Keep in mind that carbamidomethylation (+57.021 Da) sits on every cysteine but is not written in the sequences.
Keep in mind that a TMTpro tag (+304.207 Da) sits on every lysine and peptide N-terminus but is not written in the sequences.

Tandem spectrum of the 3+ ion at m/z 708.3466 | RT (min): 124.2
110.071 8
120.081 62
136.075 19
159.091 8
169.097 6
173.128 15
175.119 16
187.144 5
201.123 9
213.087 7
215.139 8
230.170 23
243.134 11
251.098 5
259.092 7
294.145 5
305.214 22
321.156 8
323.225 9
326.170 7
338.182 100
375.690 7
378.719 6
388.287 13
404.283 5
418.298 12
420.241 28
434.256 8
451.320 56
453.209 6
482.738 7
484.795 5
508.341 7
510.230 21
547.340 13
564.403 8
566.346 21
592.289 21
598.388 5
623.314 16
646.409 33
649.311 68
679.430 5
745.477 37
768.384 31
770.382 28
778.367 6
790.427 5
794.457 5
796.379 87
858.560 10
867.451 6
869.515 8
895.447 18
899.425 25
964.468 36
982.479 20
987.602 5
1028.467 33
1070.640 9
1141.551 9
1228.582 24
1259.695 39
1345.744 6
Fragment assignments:
175.119  y1
338.182  y2
453.209  y3
510.230  y4
623.314  y5
770.382  y6
899.425  y7
1028.467  y8
1141.551  y9
1228.582  y10
420.241  b1
592.289  b3
649.311  b4
796.379  b5
895.447  b6
982.479  b7
321.156  y2-NH3
778.367  b5-H2O
964.468  b7-H2O
768.384  a5
867.451  a6
173.128  int SL-CO
201.123  int SL
215.139  int LE-CO
243.134  int LE
259.092  int EE
120.081  Imm-F
136.075  Imm-Y
305.214  cleaved tag
Sequences that fit:
1. N[Deamidated]GDGFVSLEEFLGDYR	0.99
Modifications: deamidation on N1; Elemental formula: C89[13C]7H140N20[15N]2O32; Calculated monoisotopic mass: 2122.0180 Da; Precursor mass error: +0.0 ppm; Explained intensity: 65%; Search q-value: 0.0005; Source protein: Reticulocalbin-2 (Rcn2, Q8BP92); Position in protein: 204-219; Protein's organism: Mus musculus; Observed mass: 2122.018 Da; Order taken from the database: G2-D3

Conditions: In terms of species, the sample is from Mus musculus. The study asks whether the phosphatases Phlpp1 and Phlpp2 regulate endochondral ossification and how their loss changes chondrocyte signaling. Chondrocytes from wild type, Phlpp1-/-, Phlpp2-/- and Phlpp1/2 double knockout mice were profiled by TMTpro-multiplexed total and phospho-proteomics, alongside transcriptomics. Sample conditions: material: chondrocytes; extract: total protein (unenriched); fraction: 08. The digest was prepared with trypsin. Instrument | Orbitrap Fusion Lumos.